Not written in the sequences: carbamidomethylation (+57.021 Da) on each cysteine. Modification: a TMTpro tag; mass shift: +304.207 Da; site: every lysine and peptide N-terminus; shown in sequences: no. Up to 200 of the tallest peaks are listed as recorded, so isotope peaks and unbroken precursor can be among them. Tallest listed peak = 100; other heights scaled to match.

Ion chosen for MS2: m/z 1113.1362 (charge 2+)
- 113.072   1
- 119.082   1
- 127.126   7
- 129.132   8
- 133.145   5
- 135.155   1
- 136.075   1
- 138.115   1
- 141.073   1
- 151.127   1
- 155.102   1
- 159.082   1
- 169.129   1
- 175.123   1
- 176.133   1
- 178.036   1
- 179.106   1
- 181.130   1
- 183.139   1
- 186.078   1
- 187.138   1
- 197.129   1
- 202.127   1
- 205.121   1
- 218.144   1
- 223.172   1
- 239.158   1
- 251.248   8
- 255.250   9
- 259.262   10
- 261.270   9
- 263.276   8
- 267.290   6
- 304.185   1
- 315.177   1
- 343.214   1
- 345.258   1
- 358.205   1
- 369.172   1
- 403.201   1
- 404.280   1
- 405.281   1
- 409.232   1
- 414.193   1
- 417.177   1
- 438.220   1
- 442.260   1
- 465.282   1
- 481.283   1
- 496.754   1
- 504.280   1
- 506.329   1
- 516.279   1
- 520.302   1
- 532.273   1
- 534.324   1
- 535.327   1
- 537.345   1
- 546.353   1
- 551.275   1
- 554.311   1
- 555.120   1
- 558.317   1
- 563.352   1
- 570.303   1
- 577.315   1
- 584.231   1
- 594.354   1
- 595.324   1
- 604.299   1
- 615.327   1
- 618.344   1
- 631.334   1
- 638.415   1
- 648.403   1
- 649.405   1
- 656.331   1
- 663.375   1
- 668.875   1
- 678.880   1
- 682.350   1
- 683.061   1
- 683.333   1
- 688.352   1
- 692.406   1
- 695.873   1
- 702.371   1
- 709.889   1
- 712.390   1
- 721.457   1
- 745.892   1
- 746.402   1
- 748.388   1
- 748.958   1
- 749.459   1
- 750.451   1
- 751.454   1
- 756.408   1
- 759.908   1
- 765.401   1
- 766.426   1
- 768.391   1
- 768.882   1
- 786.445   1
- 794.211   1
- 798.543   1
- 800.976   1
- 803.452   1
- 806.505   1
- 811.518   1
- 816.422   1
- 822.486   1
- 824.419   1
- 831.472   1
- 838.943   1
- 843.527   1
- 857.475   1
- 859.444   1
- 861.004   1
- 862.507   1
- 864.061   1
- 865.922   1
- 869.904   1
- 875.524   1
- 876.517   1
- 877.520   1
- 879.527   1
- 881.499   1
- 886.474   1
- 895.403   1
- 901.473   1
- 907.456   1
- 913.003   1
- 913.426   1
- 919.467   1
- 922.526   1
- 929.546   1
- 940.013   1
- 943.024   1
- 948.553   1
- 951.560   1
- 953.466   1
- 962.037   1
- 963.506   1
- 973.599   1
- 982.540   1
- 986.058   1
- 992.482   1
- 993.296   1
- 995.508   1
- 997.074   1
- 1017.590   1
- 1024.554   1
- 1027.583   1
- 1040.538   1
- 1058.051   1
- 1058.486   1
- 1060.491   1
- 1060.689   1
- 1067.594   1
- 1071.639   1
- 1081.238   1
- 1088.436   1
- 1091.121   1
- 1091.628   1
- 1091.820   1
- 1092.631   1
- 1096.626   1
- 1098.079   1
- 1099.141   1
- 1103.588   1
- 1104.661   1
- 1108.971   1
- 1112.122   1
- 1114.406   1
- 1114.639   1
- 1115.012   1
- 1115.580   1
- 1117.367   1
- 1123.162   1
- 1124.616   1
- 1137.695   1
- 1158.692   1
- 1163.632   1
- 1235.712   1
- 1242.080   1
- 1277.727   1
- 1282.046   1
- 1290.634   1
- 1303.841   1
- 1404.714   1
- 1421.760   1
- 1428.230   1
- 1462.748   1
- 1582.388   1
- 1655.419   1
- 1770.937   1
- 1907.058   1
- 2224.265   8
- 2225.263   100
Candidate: VMITGAAPISTPVLTFFR, probability 0.60
Interpreted peaks: y4 = 570.303, y9 = 1067.594, y11 = 1277.727, b1 = 404.280, b2 = 535.327, b3 = 648.403, b4 = 749.459, b7 = 948.553, b9 = 1158.692, y10-NH3 = 1163.632, b8-H2O = 1027.583, a4 = 721.457, precursor = 2225.263, reporter ion = 127.126, reporter ion = 129.132, reporter ion = 133.145, reporter ion = 135.155, b3 isotope = 649.405

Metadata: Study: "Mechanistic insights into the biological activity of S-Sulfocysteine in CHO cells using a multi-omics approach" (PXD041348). The analysed material came from Cricetulus griseus. Experimental condition: run type: fraction series; strain: CHO-K1 GS; material: cells; extract: tryptic peptides, high pH reversed-phase fraction; fraction: fraction 4. Protease: trypsin. Instrument | timsTOF Pro.